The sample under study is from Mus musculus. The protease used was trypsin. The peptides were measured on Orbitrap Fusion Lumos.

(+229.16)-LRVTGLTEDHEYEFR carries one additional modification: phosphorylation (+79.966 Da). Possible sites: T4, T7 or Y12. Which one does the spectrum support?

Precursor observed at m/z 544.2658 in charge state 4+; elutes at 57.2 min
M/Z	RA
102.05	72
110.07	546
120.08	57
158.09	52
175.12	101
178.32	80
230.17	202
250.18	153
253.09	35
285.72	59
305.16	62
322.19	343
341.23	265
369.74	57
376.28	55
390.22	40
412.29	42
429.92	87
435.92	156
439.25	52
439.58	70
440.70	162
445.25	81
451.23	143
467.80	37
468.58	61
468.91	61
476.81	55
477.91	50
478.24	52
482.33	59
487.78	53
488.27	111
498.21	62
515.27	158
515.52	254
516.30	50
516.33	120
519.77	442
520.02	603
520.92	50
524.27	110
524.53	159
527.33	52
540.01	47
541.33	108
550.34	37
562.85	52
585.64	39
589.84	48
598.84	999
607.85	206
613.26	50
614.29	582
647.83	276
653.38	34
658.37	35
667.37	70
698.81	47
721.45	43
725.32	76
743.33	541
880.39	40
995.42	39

Site: T4. Peptide: (+229.16)-LRVT(+79.97)GLTEDHEYEFR. With the modification on T4 there is a fit to b4++ at 390.22 and y9++ at 613.26; with it on T7 there is not. The ions y4 at 614.29, b9++ at 647.83 and y5 at 743.33 fit T4 and not Y12.

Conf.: near certain, 99%
Labelled peaks: b9-H3PO4++ = 598.84, p-H3PO4++++ isotope = 520.02, y4 = 614.29, imm. H = 110.07, y5 = 743.33, p-H3PO4++++ = 519.77, y2 = 322.19, b9++ = 647.83, b4-H3PO4++ = 341.23, whole tag = 230.17, y6++ = 440.70, b2++ = 250.18, y3 = 451.23, b8-H3PO4++ = 541.33, y1 = 175.12, y5-H2O = 725.32, imm. E = 102.05, b10-H3PO4++ = 667.37, y2-NH3 = 305.16, y7++ = 498.21, b2-NH3 = 482.33, imm. F = 120.08, b5-H3PO4++ = 369.74, b7-H3PO4++ = 476.81, b10+++ isotope = 478.24, y1-NH3 = 158.09, y9++ = 613.26, b10+++ = 477.91, b11+++ = 520.92, p-NH3++++ = 540.01, b4++ = 390.22, y6 = 880.39, y7 = 995.42, int(DH) = 253.09